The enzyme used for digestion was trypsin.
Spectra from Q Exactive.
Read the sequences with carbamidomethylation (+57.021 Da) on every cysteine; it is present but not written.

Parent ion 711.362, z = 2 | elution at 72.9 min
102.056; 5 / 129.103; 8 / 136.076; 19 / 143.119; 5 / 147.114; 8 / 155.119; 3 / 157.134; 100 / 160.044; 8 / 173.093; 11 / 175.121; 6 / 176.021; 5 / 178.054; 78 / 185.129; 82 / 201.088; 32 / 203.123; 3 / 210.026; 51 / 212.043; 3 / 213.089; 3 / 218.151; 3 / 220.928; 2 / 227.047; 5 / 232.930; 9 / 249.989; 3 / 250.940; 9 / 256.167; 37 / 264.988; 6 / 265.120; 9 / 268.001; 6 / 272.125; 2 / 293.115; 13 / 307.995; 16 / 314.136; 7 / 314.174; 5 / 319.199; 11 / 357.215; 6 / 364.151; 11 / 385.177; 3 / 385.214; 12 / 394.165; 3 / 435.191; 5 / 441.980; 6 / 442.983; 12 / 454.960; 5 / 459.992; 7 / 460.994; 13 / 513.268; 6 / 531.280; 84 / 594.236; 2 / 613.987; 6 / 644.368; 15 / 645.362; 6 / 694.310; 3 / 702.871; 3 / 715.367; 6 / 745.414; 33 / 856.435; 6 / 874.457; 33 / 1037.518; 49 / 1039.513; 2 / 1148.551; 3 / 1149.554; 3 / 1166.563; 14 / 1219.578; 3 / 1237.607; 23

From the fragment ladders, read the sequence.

Since the precursor at m/z 711.362 has charge 2+, its neutral mass is 1420.709 Da.

Here is the y series, read from the C-terminus and starting from water plus a proton (19.018):
y1 147.114: +128.096 = K
y2 218.151: +71.037 = A
y3 319.199: +101.048 = T
y5 531.280: +212.081 = a gap that fits D + P (order open)
y6 644.368: +113.088 = L/I
y7 745.414: +101.046 = T
y8 874.457: +129.043 = E
y9 1037.518: +163.061 = Y
y10 1166.563: +129.045 = E
y11 1237.607: +71.044 = A
Intact peptide (MH+) less the final y ion: 184.11 = a gap that fits A + L/I (order open)

Starting from a proton (1.007), the b series reads from the N-terminus:
b2 185.129: +184.122 = a gap that fits A + L/I (order open)
b3 256.167: +71.038 = A
b4 385.214: +129.047 = E

Partial sequence: {184.122}AEYETL{212.081}TAK. Leu and Ile weigh the same, so both are written L.

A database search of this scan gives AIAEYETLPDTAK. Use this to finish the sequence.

The gap of 184.122 is AI, calculated 184.121.
The gap of 212.081 is PD, calculated 212.080.
The whole peptide comes to 1420.709 Da, against 1420.709 measured.

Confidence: high
Peak identities: y(1) = 147.114; y(2) = 218.151; y(3) = 319.199; y(5) = 531.280; y(6) = 644.368; y(7) = 745.414; y(8) = 874.457; y(9) = 1037.518; y(10) = 1166.563; y(11) = 1237.607; b(2) = 185.129; b(3) = 256.167; b(4) = 385.214; y(1)-H2O = 129.103; y(5)-H2O = 513.268; y(6)-NH3++ = 314.174; y(8)-H2O = 856.435; y(10)-H2O = 1148.551; y(11)-H2O = 1219.578; a(2) = 157.134; a(4) = 357.215; int TA = 173.093; int AE = 201.088; int PD = 213.089; int EY-CO = 265.120; int EY = 293.115; int PDT = 314.136; int AEY = 364.151; int YET = 394.165; Imm-E = 102.056; Imm-Y = 136.076; y(10)-H2O 13C = 1149.554